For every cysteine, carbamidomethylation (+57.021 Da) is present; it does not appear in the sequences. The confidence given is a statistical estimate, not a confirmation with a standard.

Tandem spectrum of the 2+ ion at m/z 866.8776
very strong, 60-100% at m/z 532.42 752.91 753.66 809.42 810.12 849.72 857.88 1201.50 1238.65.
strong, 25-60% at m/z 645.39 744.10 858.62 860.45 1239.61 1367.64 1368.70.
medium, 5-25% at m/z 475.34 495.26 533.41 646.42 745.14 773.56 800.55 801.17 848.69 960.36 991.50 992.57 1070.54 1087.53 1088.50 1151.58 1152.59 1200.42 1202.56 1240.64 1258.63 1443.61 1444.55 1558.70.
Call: N[+0.9840]IHESCMSQIGWNR (confident)
PTMs: deamidation on N1
Chemical formula: C71H109N23O24S2
Share of listed intensity explained: 70%
Bond coverage: 13 of 13
Protein match: Glucose-6-phosphate 1-dehydrogenase (G6PD, P11413)
What each peak is:
752.91  y12++
532.42  y4+
1238.65  y10+
809.42  y13++
857.88  prec-H2O++
1201.50  b10+
1239.61  y10+ isotope
1367.64  y11+
645.39  y5+
1368.70  y11+ isotope
744.10  y12-H2O++
860.45  y7+
1202.56  b10+ isotope
1151.58  y9+
1088.50  b9+
533.41  y4+ isotope
991.50  y8+
773.56  y6+
1152.59  y9+ isotope
1444.55  b12+
1258.63  b11+
646.42  y5+ isotope
495.26  b4+
475.34  y3+
1070.54  b9-H2O+
992.57  y8+ isotope
800.55  y13-H2O++
960.36  b8+
1558.70  b13+

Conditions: Sample from Homo sapiens. Sample conditions: strain: HEK293T; material: Flag-immunopurified G6PD from cells; genotype: G6PD site-specific acetyl-lysine K95; extract: in-gel trypsin digest of G6PD band. Proteins were digested with trypsin. The instrument was LTQ Orbitrap, and the fragmentation method was CID. Fragment m/z values are accurate only to about 0.5.